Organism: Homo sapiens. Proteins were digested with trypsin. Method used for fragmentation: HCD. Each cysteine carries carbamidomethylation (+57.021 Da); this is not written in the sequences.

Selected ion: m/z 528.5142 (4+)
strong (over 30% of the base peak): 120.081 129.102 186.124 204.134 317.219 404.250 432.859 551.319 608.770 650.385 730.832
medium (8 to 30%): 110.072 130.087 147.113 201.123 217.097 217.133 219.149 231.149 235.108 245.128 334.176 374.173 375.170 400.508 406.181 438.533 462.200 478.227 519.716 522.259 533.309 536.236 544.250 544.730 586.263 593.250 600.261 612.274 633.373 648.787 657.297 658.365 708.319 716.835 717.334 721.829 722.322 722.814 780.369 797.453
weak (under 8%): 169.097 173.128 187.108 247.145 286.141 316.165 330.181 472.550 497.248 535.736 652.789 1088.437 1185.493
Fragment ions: 110.072 (Imm-H), 120.081 (Imm-F), 129.102 (y1-H2O), 130.087 (y1-NH3), 147.113 (y1), 173.128 (internal SL-CO), 186.124 (y2-H2O), 187.108 (y2-NH3), 201.123 (internal SL), 204.134 (y2), 217.097 (internal FS-H2O), 217.133 (internal PF-CO), 219.149 (internal FV-CO), 235.108 (internal FS), 245.128 (internal PF), 247.145 (internal FV), 316.165 (internal VFS-H2O), 317.219 (y3), 334.176 (internal VFS), 374.173 (b3-NH3), 404.250 (y4), 406.181 (b10³⁺), 438.533 (b11³⁺), 478.227 (b4), 497.248 (internal RNEP), 533.309 (y5-H2O), 535.736 (b9-NH3²⁺), 536.236 (b9-NH3²⁺ isotope), 544.250 (b9²⁺), 551.319 (y5), 600.261 (b10-NH3²⁺), 608.770 (b10²⁺), 648.787 (b11-NH3²⁺), 650.385 (y6), 657.297 (b11²⁺), 721.829 (b12-H2O²⁺), 722.322 (b12-NH3²⁺), 730.832 (b12²⁺), 780.369 (b13²⁺), 797.453 (y7)
Possible sequences:
1. KFDSSHDRNEPFVFSLGK isolated at M+1 | 0.90
Formula: C95H140N26O29 | Monoisotopic mass: 2109.0280 Da | Explained intensity: 75% | Source protein: Peptidyl-prolyl cis-trans isomerase FKBP5 (FKBP5, Q13451) | Protein positions: 66-83 | Organism: Homo sapiens | Stretches of unproven order: K1-S4, S5-N9